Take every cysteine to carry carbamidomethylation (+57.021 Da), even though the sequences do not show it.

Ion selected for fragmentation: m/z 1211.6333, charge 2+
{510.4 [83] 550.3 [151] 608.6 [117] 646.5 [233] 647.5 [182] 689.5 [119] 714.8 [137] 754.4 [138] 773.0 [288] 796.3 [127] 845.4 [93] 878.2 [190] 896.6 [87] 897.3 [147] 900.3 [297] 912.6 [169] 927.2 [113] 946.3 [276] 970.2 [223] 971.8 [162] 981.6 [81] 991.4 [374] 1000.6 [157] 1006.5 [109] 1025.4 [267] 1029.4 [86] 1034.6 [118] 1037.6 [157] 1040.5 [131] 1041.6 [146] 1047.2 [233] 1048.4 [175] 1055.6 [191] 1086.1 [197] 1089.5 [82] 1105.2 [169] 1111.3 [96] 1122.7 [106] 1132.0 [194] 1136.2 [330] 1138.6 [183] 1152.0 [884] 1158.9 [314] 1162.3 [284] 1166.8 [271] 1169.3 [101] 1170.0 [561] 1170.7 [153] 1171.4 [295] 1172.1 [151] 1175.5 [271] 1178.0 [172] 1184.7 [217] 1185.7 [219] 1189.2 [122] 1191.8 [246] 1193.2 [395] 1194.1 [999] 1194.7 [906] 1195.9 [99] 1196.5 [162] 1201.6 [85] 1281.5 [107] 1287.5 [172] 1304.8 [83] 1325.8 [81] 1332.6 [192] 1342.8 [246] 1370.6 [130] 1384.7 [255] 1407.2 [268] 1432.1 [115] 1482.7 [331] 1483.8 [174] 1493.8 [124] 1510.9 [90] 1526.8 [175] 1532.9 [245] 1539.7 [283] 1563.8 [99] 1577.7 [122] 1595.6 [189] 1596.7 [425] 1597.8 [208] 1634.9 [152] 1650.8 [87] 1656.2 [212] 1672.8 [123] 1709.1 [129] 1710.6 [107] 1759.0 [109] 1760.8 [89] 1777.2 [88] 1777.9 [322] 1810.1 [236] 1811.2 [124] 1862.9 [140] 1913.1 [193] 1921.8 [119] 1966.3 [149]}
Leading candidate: AAAAGGLTTLIDM(ox)PLNSYPTTVTK
Posterior probability: 0.90
PTMs: oxidation on M13; Molecular formula: C106H176N26O36S; Calculated monoisotopic mass: 2421.2461 Da; Precursor error: +2.4 ppm; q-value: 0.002; From protein: allantoinase (KP509_04G032900, A0A8T2URS7); Protein positions: 115-138; Precursor neutral mass: 2421.252 Da
Marked peaks: 646.5: y(6), 896.6: y(8), 912.6: a(11), 1037.6: b(12)-H2O, 1055.6: b(12), 1105.2: y(21) 2+, 1184.7: b(13)-H2O, 1482.7: y(13), 1483.8: y(13) 13C, 1526.8: b(16), 1595.6: y(14) or b(17)-H2O, 1810.1: y(16), 1811.2: y(16) 13C

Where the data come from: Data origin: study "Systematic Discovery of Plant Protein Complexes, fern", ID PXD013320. Sample organism: Ceratopteris richardii. Experimental condition: run type: fraction series; material: frond extract; extract: native extract, size exclusion chromatography. The protease here was trypsin. MS/MS acquired on Orbitrap Fusion. Expect fragment mass errors of up to 0.5 m/z.